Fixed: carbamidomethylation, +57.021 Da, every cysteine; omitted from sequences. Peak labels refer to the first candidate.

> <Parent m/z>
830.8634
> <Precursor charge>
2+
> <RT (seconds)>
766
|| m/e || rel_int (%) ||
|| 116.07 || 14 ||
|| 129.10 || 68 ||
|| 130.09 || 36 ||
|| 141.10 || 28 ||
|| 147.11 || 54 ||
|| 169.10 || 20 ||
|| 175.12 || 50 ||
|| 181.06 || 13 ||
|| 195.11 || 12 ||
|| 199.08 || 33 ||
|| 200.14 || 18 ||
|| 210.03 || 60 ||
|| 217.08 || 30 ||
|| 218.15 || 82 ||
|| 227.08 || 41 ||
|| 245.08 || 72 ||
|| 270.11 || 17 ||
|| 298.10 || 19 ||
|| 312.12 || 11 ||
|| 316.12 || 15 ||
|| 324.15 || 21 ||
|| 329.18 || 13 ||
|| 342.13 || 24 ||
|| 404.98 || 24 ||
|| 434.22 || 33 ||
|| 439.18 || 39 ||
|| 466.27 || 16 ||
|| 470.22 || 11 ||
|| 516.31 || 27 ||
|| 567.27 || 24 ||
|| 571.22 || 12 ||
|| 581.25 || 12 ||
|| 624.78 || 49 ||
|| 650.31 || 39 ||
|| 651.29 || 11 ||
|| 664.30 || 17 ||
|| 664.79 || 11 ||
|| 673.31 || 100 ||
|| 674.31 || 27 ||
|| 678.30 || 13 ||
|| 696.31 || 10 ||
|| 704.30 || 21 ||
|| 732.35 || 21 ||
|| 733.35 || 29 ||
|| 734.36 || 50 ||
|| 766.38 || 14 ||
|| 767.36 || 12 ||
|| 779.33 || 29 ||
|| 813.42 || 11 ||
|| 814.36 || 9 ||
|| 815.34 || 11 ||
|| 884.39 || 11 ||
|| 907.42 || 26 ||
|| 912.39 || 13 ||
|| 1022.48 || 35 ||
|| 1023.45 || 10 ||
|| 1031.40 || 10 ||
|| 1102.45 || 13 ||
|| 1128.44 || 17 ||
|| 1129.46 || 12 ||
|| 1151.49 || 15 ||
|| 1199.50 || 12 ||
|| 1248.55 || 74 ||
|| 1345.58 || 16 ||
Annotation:
* 129.10 = y1-H2O
* 130.09 = y1-NH3
* 141.10 = AP-CO internal
* 147.11 = y1
* 169.10 = AP internal
* 195.11 = PP internal
* 200.14 = y2-H2O
* 217.08 = a2
* 218.15 = y2
* 245.08 = b2
* 298.10 = b3-H2O
* 316.12 = b3
* 324.15 = PPE internal
* 329.18 = y3-H2O
* 342.13 = PED internal
* 434.22 = y4
* 439.18 = PPED internal
* 624.78 = y11(2+)
* 650.31 = y6
* 664.30 = y12-H2O(2+)
* 664.79 = y12-NH3(2+)
* 673.31 = y12(2+)
* 696.31 = PPEDKE internal
* 779.33 = y7
* 907.42 = y8
* 1022.48 = y9
* 1151.49 = y10
* 1248.55 = y11
Assignment: EDAPPEDKESESEAK
Match confidence: 99%
PTMs: none
Chemical formula: C67H105N17O32
Calculated mass: 1659.7112 Da
Intensity explained: 58%
Bonds covered: 11 of 14
Taxon: Mus musculus

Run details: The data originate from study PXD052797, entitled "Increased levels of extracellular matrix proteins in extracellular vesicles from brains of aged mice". Organism of origin: Mus musculus. Recorded for this sample: strain: C57BL/6J; material: brain extracellular vesicles. The peptides come from proteins digested with trypsin. The measurements were made on Q Exactive HF.